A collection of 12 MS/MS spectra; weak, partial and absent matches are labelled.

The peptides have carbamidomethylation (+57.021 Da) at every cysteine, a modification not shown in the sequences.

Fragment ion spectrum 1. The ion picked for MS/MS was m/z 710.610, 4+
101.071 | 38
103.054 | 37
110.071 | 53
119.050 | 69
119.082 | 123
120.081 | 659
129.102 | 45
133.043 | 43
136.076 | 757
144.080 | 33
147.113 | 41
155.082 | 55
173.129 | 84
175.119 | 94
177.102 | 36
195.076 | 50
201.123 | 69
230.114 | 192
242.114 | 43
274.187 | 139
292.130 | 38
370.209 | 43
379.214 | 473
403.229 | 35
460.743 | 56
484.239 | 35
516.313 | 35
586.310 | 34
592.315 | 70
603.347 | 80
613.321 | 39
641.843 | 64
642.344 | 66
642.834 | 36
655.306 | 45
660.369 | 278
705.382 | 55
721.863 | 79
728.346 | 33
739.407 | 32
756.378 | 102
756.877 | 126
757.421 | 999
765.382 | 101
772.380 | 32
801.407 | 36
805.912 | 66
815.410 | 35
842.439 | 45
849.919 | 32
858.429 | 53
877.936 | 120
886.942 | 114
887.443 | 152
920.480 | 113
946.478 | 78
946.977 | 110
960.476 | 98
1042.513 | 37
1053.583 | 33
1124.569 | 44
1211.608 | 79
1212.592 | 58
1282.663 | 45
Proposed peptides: {"TQPLQHHN[Deamidated]LLVCSVSGFYPGSIEVR": "75%", "TQPLQ[Deamidated]HHNLLVCSVSGFYPGSIEVR": "25%"}
These differ only in where the modification sits.
Fragment matches, taking the likeliest candidate: y7+ 757.421 | imm. Y 136.076 | imm. F 120.081 | y7++ 379.214 | y6+ 660.369 | b2+ 230.114 | b16++ iso1 887.443 | y2+ 274.187 | b13-H2O++ iso1 756.877 | b16-H2O++ 877.936 | b16++ 886.942 | y8+ 920.480 | b13-H2O++ 756.378 | b13++ 765.382 | b17++ 960.476 | y1+ 175.119 | internal SI-CO 173.129 | y5+ 603.347 | b12++ 721.863 | y11+ 1211.608 | b10++ 592.315 | internal SI 201.123 | b14-H2O++ 805.912 | b11++ iso1 642.344 | b11++ 641.843 | y8++ 460.743 | internal PG 155.082 | imm. H 110.071 | b15++ 858.429 | y10+ 1124.569 | internal PGS 242.114 | imm. C(cam) 133.043 | y7-H2O++ 370.209 | internal PLQHH 613.321 | imm. Q 101.071 | internal SGF 292.130 | y4+ 516.313 | y3+ 403.229 | internal PGSIE 484.239 | internal PLQHHN[Deamidated] 728.346 | y7-H2O+ 739.407 | b15-NH3++ 849.919

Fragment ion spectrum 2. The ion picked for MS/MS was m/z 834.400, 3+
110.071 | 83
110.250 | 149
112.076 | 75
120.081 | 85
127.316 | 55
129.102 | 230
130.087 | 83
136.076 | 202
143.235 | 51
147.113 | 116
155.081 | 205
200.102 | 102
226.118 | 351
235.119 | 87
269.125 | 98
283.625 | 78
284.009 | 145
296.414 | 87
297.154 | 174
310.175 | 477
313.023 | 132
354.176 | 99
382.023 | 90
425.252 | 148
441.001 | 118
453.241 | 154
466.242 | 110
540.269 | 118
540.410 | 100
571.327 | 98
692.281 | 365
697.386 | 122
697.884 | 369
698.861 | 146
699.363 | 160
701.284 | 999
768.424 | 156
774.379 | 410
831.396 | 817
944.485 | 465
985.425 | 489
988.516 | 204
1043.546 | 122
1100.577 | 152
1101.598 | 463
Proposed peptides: {"EDSGWELKCPGAAGVLGPHTEYK": "90%"}
Fragment matches: y7+ 831.396 | y2+ 310.175 | y8+ 944.485 | y6+ 774.379 | internal PGA 226.118 | y1-H2O+ 129.102 | imm. Y 136.076 | internal PGAA 297.154 | y14++ iso1 699.363 | internal PGAAGV 453.241 | y10+ 1100.577 | y14++ 698.861 | y9+ 1043.546 | y4+ 540.269 | y1+ 147.113 | internal GAA 200.102 | internal PGAAG 354.176 | y1-NH3+ 130.087 | imm. H 110.071

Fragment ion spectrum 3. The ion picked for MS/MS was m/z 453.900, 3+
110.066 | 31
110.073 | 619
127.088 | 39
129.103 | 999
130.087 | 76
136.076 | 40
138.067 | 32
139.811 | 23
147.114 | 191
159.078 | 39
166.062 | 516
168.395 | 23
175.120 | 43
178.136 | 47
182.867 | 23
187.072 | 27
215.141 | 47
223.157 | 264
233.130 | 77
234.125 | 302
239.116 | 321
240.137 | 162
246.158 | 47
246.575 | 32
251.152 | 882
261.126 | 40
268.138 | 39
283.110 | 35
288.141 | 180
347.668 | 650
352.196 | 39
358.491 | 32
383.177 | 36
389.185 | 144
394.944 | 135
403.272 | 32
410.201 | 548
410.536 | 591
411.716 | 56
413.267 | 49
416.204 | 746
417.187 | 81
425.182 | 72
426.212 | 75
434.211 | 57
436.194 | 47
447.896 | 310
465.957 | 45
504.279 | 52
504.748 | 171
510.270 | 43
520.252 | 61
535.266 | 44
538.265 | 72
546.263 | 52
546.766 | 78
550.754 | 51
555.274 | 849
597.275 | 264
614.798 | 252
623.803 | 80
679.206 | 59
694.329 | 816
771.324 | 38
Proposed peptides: {"IHTGEKPYVCR": "90%"}
Fragment matches: b2+ 251.152 | y9++ 555.274 | y5+ 694.329 | y3-H2O+ 416.204 | y5++ 347.668 | imm. H 110.073 | p-H2O+++ 447.896 | a2+ 223.157 | y4+ 597.275 | y10-H2O++ 614.798 | y8++ 504.748 | y3-NH3+ 417.187 | y10++ 623.803 | y9-NH3++ 546.766 | b5+ 538.265 | b5-H2O+ 520.252 | y3+ 434.211 | y6++ 411.716 | y9-H2O++ 546.263 | y1+ 175.120 | imm. Y 136.076 | internal TG 159.078 | b3+ 352.196 | internal GE 187.072

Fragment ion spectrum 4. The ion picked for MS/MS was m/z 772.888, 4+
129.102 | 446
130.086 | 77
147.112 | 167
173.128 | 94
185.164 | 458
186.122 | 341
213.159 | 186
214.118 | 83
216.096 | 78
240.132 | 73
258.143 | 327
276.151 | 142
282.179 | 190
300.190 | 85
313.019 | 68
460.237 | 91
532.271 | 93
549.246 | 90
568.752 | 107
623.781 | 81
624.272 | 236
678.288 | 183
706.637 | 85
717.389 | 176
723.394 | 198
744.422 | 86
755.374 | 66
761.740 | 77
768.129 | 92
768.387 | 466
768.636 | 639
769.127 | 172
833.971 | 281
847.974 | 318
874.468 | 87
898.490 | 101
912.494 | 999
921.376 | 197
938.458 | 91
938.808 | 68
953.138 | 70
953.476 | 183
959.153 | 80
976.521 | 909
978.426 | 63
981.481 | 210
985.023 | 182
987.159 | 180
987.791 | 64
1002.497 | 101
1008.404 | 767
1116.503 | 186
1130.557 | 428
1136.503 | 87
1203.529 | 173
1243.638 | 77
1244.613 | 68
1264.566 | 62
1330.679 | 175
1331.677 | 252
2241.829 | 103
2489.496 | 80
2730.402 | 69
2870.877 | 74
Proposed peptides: {"NVVGGQRAAWRVLSSIEQKSNEEGSEEK via the M+1 peak": "90%"}
Fragment matches: b17++ 912.494 | b18++ 976.521 | y9+ 1008.404 | p-NH3++++ iso1 768.636 | p-NH3++++ 768.387 | internal VL-CO 185.164 | y1-H2O+ 129.102 | a2+ 186.122 | y2-H2O+ 258.143 | b16++ 847.974 | y11-NH3++ 624.272 | y8+ 921.376 | internal VLS-H2O 282.179 | internal VL 213.159 | y6+ 678.288 | y1+ 147.112 | y2+ 276.151 | y10++ 568.752 | p-H2O++++ 768.129 | y5+ 549.246 | y10+ 1136.503 | internal VLS 300.190 | b2+ 214.118 | y11-H2O++ 623.781 | y1-NH3+ 130.086 | y11+ 1264.566

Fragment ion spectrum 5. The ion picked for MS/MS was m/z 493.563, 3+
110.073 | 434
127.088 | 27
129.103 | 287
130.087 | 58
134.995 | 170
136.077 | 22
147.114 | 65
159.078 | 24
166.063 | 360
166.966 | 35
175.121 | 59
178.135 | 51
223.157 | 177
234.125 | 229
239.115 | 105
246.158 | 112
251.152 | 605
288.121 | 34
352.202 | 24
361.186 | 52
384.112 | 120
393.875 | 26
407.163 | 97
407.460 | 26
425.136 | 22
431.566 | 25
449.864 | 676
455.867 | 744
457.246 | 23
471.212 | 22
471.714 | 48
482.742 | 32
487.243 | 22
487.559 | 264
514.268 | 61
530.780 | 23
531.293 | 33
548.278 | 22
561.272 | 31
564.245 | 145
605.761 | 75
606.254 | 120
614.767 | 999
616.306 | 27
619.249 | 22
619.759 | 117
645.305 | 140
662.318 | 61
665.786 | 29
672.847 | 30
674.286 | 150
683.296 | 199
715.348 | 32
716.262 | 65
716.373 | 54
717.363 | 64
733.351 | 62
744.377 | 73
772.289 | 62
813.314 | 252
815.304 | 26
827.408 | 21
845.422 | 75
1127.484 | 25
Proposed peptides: {"IHTGEKPYMCN[Deamidated]K": "90%"}
Fragment matches: y10++ 614.767 | y11+++ 455.867 | b2+ 251.152 | imm. H 110.073 | p-H2O+++ 487.559 | y6+ 813.314 | y11++ 683.296 | a2+ 223.157 | y11-H2O++ 674.286 | y9++ 564.245 | y10-NH3++ 606.254 | y6++ 407.163 | y10-H2O++ 605.761 | y5+ 716.262 | y1+ 147.114 | y1-NH3+ 130.087 | y9+ 1127.484 | b3+ 352.202 | y7++ 471.212 | imm. Y 136.077

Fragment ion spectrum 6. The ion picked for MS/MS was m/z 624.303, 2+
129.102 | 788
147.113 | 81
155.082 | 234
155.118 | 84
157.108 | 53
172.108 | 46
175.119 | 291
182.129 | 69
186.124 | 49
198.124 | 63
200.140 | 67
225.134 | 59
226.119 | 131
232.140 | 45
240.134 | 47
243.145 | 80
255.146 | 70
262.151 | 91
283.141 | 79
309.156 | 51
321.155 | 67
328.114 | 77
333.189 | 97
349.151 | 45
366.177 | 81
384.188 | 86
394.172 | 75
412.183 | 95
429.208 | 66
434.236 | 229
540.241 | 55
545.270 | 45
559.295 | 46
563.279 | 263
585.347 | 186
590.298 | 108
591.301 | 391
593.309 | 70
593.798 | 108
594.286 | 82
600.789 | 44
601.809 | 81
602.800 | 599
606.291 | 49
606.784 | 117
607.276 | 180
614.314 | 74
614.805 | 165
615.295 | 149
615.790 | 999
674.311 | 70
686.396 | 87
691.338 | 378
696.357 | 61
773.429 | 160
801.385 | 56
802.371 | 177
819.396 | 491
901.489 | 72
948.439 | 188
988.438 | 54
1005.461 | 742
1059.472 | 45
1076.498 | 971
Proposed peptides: {"[Carbamyl]-KAGEQQETASR": "99%"}
Fragment matches: p-NH3++ 615.790 | y10+ 1076.498 | y9+ 1005.461 | y7+ 819.396 | y6+ 691.338 | y1+ 175.119 | y5+ 563.279 | y4+ 434.236 | y8+ 948.439 | y7-NH3+ 802.371 | p-H2O++ 615.295 | b2-NH3+ 226.119 | y3+ 333.189 | b4-NH3+ 412.183 | y2+ 262.151 | b2+ 243.145 | b3-NH3+ 283.141 | y6-NH3+ 674.311 | b4+ 429.208 | b2-H2O+ 225.134 | y7-H2O+ 801.385 | b5-NH3+ 540.241 | y9-NH3+ 988.438 | y1-H2O+ 157.108 | b1+ 172.108 | y10-NH3+ 1059.472 | y5-H2O+ 545.270

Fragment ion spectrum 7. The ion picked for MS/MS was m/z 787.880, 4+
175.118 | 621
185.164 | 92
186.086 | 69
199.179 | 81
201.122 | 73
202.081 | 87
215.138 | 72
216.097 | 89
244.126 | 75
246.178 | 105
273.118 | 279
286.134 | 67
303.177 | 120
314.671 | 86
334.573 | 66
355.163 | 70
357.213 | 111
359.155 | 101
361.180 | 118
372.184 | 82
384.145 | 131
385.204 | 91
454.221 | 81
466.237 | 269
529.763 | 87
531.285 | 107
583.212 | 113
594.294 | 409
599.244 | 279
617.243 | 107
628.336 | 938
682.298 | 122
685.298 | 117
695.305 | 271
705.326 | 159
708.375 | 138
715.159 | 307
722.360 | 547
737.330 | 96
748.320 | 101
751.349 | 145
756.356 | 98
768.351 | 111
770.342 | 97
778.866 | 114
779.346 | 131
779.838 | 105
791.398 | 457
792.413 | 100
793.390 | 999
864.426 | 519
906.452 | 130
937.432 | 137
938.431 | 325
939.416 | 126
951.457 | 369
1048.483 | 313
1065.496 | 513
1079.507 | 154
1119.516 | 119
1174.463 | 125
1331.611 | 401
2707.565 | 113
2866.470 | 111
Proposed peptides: {"QSGQTDPLQKEELQSGVDAANSAAQQYQR via the M+1 peak": "90%"}
Fragment matches: y6+ 793.390 | y1+ 175.118 | y5+ 722.360 | y7+ 864.426 | y9+ 1065.496 | y4+ 594.294 | y8+ 951.457 | b9-H2O+ iso1 938.431 | y9-NH3+ 1048.483 | b3+ 273.118 | y3+ 466.237 | y5-NH3+ 705.326 | b9-H2O+ 937.432 | b4-NH3+ 384.145 | y2+ 303.177 | y10-NH3+ 1119.516 | b6+ 617.243 | internal SGVD 359.155 | b2+ 216.097 | internal NS 202.081 | internal QSGV 372.184 | internal SGV 244.126 | internal GQ 186.086

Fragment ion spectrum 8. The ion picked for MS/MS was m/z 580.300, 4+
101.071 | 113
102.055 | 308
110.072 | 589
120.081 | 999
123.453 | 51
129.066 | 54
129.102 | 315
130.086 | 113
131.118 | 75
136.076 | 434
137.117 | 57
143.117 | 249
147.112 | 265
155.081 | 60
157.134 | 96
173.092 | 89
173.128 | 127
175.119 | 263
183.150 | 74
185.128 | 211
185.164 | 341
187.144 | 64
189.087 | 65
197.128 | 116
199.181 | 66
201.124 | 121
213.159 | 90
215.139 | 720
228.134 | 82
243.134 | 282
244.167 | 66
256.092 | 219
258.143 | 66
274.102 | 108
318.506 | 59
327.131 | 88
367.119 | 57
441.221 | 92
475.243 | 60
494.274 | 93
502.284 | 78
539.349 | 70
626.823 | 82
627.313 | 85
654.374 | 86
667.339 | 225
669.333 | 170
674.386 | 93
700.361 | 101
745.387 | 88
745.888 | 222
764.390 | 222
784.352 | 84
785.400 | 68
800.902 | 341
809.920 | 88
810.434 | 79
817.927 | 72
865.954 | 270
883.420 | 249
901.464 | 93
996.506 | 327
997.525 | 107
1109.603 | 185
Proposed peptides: {"LEGDTALQGVSHIIVDEVHER via the M+1 peak": "85%", "LEGDTALQ[Deamidated]GVSHIIVDEVHER": "5%"}
Either deamidation, or the instrument picked a heavier isotope.
Fragment matches, taking the likeliest candidate: a2+ 215.139 | imm. H 110.072 | y14-NH3++ 800.902 | y8+ 996.506 | imm. E 102.055 | b2+ 243.134 | y15++ 865.954 | y1+ 175.119 | y7+ 883.420 | y11++ 667.339 | y13++ iso1 745.888 | internal GDT-H2O 256.092 | y9+ 1109.603 | y5+ 669.333 | imm. Q 101.071 | internal GDT 274.102 | b7+ 700.361 | y16++ 901.464 | y3+ 441.221 | y13++ 745.387 | y6+ 784.352

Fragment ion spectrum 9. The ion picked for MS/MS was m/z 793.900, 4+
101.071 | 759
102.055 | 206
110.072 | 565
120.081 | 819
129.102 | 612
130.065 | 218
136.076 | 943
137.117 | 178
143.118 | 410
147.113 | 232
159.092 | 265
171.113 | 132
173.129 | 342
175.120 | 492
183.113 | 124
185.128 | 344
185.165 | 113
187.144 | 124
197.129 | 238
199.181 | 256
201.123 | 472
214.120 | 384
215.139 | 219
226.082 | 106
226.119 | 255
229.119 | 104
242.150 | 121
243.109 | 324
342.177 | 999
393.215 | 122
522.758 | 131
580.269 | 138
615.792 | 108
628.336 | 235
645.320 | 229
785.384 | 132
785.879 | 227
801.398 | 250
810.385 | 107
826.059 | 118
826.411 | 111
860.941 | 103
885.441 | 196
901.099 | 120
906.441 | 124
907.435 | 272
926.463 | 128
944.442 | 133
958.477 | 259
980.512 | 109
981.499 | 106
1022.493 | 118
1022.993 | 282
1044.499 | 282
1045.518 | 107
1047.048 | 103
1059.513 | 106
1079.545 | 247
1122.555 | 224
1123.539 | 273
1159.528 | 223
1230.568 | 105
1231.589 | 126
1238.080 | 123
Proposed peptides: {"VNQIGSVTESIQACKLAQSNGWGVM[Oxidation]VSHR": "90%"}
Fragment matches: b3+ 342.177 | imm. Q 101.071 | imm. H 110.072 | y1+ 175.120 | b2+ 214.120 | y18++ 1022.993 | y9+ 1044.499 | imm. W 159.092 | y7+ 801.398 | y19++ 1079.545 | y5+ 645.320 | imm. E 102.055 | y9++ 522.758 | y22++ 1238.080 | y9-CH4SO+ 980.512

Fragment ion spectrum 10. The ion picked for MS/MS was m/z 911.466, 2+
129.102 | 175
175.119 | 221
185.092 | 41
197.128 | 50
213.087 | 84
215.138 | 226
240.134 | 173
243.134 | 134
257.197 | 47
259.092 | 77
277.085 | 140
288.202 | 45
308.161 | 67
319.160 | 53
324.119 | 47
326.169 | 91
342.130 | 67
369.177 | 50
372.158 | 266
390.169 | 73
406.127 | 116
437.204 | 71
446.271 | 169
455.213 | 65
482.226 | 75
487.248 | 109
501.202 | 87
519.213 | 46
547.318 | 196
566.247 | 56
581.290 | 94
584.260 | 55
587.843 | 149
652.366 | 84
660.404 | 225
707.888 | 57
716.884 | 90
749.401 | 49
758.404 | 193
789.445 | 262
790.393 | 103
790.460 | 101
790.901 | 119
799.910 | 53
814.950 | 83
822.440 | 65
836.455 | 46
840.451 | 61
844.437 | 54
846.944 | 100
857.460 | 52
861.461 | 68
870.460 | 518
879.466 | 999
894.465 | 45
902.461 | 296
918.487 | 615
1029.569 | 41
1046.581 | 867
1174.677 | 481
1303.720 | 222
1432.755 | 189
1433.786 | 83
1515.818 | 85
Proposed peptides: {"ELM[Oxidation]EEKKEEITGTLR": "99%"}
Fragment matches: p-CH4SO++ 879.466 | y9+ 1046.581 | y8+ 918.487 | y10+ 1174.677 | p-H2O++ 902.461 | b3-H2O+ 372.158 | y7+ 789.445 | a2+ 215.138 | y6+ 660.404 | y11+ 1303.720 | y1+ 175.119 | y5+ 547.318 | y12+ 1432.755 | y4+ 446.271 | y10++ 587.843 | internal M[Oxidation]E 277.085 | b2+ 243.134 | internal M[Oxidation]EE 406.127 | y14++ 846.944 | b3-CH4SO+ 326.169 | y12++ 716.884 | b4-H2O+ 501.202 | y11++ 652.366 | y14-CH4SO++ 814.950 | internal EE 259.092 | b3+ 390.169 | b4-CH4SO+ 455.213 | internal KK 257.197 | b4+ 519.213 | y2+ 288.202

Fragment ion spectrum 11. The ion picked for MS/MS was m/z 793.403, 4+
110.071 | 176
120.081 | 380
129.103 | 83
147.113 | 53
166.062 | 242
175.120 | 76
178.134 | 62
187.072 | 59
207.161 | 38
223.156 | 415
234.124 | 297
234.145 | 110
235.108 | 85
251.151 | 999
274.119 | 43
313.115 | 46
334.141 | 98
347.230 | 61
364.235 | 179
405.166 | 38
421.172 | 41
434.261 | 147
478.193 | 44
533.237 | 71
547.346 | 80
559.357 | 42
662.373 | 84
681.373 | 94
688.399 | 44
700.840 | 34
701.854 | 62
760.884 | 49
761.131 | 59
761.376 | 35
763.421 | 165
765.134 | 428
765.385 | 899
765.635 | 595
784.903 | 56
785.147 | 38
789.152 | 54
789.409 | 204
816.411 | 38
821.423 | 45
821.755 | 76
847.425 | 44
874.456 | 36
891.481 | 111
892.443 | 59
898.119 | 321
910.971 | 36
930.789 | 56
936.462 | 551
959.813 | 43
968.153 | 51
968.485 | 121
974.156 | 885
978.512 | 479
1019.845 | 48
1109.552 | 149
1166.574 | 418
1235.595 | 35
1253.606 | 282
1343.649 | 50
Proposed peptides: {"LHIDTENLREEKDSEITSTRDELLSAR": "90%"}
Fragment matches: b2+ 251.151 | y26++++ iso1 765.385 | y25+++ 974.156 | y26++++ iso2 765.635 | y26++++ 765.134 | a2+ 223.156 | y23+++ 898.119 | y14++ 789.409 | b3+ 364.235 | imm. H 110.071 | y19-NH3++ 1109.552 | y12++ 681.373 | y1+ 175.120 | y21+++ iso1 821.755 | p-NH3++++ 789.152 | y26+++ 1019.845 | y21+++ 821.423 | y6+ 688.399 | y5+ 559.357 | y16++ 910.971

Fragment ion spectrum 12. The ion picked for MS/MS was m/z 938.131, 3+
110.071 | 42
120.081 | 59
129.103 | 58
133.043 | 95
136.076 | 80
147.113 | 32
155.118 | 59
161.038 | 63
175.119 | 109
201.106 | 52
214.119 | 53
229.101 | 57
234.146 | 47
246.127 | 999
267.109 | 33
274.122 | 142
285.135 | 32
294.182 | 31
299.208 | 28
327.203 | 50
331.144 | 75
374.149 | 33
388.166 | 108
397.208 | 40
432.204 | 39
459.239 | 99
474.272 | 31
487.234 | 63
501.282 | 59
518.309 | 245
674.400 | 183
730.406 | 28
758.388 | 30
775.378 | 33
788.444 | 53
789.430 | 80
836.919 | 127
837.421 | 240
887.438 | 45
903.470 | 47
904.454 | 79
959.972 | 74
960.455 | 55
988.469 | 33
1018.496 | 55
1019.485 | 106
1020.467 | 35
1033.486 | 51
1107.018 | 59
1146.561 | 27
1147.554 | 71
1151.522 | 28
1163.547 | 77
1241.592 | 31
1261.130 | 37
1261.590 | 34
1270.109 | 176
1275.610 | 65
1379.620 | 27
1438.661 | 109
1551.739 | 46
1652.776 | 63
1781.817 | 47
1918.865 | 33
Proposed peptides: {"CIGGVIFFHETLYQKDDN[Deamidated]GVPFVR": "90%", "CIGGVIFFHETLYQ[Deamidated]KDDNGVPFVR": "10%"}
These differ only in where the modification sits.
Fragment matches, taking the likeliest candidate: a2+ 246.127 | y4+ 518.309 | y6+ 674.400 | b22++ 1270.109 | b2+ 274.122 | y1+ 175.119 | b4+ 388.166 | y9+ 1019.485 | a5+ 459.239 | a1+ 133.043 | y7+ 789.430 | imm. Y 136.076 | y8+ 904.454 | b3+ 331.144 | y16++ 959.972 | b5+ 487.234 | y4-NH3+ 501.282 | imm. F 120.081 | internal GGV 214.119 | internal IGGV 327.203 | y8-NH3+ 887.438 | imm. H 110.071 | internal FFH 432.204 | y22-H2O++ 1261.130 | b11+ 1261.590 | internal HE 267.109 | internal FH 285.135

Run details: Derived from Homo sapiens. Digested with trypsin. Fragmented by HCD.